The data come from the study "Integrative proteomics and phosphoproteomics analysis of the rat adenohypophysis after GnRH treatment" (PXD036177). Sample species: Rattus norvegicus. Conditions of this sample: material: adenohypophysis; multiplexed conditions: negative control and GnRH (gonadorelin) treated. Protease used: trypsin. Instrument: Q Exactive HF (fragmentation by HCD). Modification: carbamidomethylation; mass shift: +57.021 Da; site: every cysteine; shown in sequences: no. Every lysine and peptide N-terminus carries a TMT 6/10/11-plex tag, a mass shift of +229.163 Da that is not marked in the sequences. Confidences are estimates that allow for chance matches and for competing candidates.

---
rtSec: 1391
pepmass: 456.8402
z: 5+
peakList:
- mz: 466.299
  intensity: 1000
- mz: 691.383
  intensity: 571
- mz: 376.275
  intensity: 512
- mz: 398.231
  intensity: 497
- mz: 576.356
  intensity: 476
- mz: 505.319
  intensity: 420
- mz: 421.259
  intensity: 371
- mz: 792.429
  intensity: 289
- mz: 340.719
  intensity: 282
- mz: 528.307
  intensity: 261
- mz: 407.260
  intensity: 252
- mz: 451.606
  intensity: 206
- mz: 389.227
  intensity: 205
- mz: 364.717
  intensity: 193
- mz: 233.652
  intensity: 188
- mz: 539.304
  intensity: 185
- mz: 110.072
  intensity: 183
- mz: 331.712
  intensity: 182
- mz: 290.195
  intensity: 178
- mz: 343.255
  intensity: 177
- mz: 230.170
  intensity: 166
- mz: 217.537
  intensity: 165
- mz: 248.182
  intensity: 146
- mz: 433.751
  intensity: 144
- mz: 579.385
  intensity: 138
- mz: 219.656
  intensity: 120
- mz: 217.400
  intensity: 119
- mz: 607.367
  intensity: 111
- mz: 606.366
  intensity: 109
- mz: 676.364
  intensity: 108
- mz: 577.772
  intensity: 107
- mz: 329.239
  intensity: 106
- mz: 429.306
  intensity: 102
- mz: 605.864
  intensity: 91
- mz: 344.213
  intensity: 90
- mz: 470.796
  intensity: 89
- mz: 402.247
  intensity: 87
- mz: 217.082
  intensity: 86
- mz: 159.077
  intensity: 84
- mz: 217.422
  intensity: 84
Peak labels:
* 402.247 = y3
* 539.304 = y4
* 676.364 = y5
* 577.772 = y9^2+
* 364.717 = b5^2+
* 421.259 = b6^2+
* 470.796 = b7^2+
* 528.307 = b8^2+
* 466.299 = b2-NH3
* 233.652 = b2-NH3^2+
* 110.072 = immonium H
* 230.170 = tag ion
Assignment: RPGTSLVDADDTFHHQVR (0.90)
Mods: only the fixed ones | Error: +1.6 ppm | Explained intensity: 33%
Probably co-isolated: VHLTDAEK (3+, m/z 457.61): y1 376.275, y2 505.319, y3 576.356, b3 579.385, y4 691.383, y5 792.429